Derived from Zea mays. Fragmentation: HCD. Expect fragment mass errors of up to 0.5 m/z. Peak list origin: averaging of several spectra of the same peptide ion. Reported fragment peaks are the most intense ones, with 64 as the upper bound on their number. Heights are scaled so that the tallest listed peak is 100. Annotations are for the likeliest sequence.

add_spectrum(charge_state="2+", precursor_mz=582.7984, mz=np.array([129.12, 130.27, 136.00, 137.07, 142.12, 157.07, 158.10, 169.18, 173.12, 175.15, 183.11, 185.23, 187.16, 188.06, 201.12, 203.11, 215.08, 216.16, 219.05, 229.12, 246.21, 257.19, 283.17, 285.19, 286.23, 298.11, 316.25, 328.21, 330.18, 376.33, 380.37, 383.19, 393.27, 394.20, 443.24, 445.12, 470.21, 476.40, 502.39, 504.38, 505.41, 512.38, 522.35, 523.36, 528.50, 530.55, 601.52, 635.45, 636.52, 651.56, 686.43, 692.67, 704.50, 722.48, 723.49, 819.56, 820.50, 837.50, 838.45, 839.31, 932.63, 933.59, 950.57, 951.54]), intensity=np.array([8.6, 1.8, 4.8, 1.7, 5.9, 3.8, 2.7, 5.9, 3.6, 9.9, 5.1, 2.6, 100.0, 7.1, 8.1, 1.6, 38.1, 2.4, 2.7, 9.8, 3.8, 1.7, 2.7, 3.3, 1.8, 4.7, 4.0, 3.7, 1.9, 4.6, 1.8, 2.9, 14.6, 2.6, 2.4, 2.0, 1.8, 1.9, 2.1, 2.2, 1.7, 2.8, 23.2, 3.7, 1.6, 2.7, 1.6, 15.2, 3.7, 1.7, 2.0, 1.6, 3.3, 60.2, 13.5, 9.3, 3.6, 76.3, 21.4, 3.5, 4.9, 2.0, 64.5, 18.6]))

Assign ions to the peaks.
a2+: 187.16
y7+: 837.50
y8+: 950.57
y6+: 722.48
b2+: 215.08
y4+: 522.35
y7+ iso1: 838.45
y8+ iso1: 951.54
y5+: 635.45
y3+: 393.27
y6+ iso1: 723.49
y1+: 175.15
y2-NH3+: 229.12
y7-H2O+: 819.56
y8-H2O+: 932.63
y3-NH3+: 376.33
y2+: 246.21
y5+ iso1: 636.52
y4+ iso1: 523.36
b3+: 328.21
y6-H2O+: 704.50
b5-H2O+: 512.38
y3+ iso1: 394.20
b4+: 443.24
y4-H2O+: 504.38
a5+: 502.39

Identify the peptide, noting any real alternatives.
DVLDSIEFAR
ID confidence: 99%

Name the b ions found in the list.
b2, b3 and b4.